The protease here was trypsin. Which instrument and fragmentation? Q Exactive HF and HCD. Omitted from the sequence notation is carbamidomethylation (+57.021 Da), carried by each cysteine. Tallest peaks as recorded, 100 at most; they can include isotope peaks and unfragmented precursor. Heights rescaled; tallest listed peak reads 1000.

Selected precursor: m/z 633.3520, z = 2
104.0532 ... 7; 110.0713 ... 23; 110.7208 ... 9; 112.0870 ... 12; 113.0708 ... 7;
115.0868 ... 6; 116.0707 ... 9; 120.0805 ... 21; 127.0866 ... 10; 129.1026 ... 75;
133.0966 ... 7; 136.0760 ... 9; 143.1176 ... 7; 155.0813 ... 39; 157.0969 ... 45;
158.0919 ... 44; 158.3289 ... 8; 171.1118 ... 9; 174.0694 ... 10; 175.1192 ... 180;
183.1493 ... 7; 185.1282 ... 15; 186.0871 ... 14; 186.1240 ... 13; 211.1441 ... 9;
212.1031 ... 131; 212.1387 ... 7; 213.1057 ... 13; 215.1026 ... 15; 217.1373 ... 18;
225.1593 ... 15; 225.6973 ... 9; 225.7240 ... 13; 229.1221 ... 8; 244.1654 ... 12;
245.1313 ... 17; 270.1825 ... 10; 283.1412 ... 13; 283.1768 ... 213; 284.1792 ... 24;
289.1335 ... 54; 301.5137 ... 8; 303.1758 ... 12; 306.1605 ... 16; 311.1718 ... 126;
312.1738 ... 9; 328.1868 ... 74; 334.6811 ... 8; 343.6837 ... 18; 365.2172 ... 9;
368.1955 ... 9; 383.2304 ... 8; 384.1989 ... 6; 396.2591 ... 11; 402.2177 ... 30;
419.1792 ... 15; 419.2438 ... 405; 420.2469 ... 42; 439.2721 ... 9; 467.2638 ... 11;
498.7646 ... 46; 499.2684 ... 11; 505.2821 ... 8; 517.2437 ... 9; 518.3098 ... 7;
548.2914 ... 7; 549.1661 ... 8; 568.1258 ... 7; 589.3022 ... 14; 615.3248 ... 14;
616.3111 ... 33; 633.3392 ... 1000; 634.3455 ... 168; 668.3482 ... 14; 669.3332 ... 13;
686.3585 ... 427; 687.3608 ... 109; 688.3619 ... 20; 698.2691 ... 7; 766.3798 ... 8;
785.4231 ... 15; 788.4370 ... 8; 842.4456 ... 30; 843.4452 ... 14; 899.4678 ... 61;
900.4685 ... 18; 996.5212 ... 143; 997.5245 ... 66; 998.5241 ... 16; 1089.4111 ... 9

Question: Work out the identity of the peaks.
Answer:
m/z 175.1192: y1
m/z 303.1758: y3
m/z 589.3022: y6
m/z 686.3585: y7
m/z 343.6837: y7^2
m/z 785.4231: y8
m/z 842.4456: y9
m/z 899.4678: y10
m/z 996.5212: y11
m/z 498.7646: y11^2
m/z 157.0969: b2
m/z 270.1825: b3
m/z 158.0919: y1-NH3
m/z 668.3482: y7-H2O
m/z 669.3332: y7-NH3
m/z 334.6811: y7-H2O^2
m/z 129.1026: a2
m/z 127.0866: internal-PG-CO
m/z 155.0813: internal-PG
m/z 183.1493: internal-LP-CO
m/z 211.1441: internal-LP
m/z 212.1031: internal-PGG
m/z 311.1718: internal-PGGV
m/z 112.0870: immonium R-NH3
m/z 213.1057: internal-PGG isotope
m/z 312.1738: internal-PGGV isotope
m/z 499.2684: y11^2 isotope
m/z 687.3608: y7 isotope
m/z 688.3619: y7 2nd isotope
m/z 843.4452: y9 isotope
m/z 900.4685: y10 isotope
m/z 997.5245: y11 isotope
m/z 998.5241: y11 2nd isotope

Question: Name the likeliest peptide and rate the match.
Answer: GVLPGGVPGTQAGR
Match confidence: confident

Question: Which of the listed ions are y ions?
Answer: y1, y3, y6, y7, y8, y9, y10 and y11.

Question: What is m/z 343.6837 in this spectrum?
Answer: The peak at m/z 343.6837 comes from y7^2, that is, the last 7 residues (PGTQAGR), charge 2+.